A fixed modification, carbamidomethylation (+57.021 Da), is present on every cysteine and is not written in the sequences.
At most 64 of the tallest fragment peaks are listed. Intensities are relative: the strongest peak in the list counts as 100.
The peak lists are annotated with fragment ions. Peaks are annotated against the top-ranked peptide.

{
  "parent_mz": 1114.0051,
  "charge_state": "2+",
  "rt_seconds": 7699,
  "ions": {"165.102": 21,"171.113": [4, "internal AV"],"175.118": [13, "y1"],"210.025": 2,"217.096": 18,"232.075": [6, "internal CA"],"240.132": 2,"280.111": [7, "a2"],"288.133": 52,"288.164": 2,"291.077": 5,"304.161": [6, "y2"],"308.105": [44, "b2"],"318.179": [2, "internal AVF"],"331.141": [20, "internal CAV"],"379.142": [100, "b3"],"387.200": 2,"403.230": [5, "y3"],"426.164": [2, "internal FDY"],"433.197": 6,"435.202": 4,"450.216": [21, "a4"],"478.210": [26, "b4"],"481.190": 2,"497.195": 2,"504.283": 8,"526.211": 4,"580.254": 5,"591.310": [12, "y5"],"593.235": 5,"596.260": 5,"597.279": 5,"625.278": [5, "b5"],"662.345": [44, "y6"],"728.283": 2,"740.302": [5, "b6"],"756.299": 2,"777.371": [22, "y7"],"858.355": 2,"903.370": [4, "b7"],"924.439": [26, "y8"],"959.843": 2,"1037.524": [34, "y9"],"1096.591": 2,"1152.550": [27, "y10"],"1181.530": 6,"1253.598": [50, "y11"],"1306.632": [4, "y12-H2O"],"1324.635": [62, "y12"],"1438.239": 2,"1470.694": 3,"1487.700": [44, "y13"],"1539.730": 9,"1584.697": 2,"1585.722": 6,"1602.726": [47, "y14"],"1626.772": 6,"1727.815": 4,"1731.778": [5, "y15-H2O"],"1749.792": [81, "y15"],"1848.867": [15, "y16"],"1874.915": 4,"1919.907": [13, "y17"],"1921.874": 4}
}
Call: FCAVFDYATDLFDASTVER (0.99)
Mods: only the fixed ones
Calculated monoisotopic mass: 2225.9939 Da
Matched intensity: 79%
Bonds covered: 16 of 18
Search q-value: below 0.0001
Taxon: Pseudomonas aeruginosa
Neutral mass: 2225.996 Da
Stretches of unproven order: F1-C2, S15-T16

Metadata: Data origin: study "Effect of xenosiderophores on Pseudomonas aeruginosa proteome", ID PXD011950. The sample is from Pseudomonas aeruginosa PAO1. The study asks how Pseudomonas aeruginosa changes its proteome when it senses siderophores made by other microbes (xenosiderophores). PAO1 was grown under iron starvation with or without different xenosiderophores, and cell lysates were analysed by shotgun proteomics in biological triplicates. The sample: strain: PAO1; material: cell lysate; medium: iron-starvation medium. The digesting enzyme was trypsin. Data were collected on Q Exactive.